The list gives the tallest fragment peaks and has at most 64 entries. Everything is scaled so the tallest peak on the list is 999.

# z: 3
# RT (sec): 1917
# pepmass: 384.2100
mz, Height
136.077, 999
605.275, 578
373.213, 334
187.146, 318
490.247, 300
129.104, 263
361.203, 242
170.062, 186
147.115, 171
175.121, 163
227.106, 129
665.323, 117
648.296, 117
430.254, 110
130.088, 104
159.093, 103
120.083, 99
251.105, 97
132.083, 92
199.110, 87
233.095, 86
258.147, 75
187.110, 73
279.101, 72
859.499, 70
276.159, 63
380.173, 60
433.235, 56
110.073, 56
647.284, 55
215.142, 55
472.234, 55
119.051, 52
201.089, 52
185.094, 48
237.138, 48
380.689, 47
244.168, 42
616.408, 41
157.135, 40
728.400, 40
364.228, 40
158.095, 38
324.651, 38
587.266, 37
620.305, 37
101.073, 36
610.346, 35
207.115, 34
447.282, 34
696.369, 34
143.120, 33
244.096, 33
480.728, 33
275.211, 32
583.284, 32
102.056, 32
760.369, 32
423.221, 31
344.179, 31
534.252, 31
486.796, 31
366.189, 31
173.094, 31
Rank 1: WVHGANIPEK
Probability: 99%
Theoretical neutral mass: 1149.5931 Da
Matched intensity: 26%
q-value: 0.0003
Precursor neutral mass: 1149.608 Da
Residues the ladder does not order: W1-V2, G4-N6
Explained peaks: Imm-E 102.056, Imm-H 110.073, y1-H2O 129.104, y1-NH3 130.088, y1 147.115, Imm-W 159.093, y3++ 187.110, y2-H2O 258.147, y2 276.159, b6-NH3++ 324.651, y3 373.213, int HGAN 380.173, b3 423.221, y8++ 433.235, b6-NH3 648.296, b6 665.323, y7 728.400

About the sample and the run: Conditions of this sample: material: bacterial cells; medium: meat simulation medium; time: exponential growth phase. Digested with trypsin. Mass spectrometer: Q Exactive HF-X. Fragmentation method: HCD.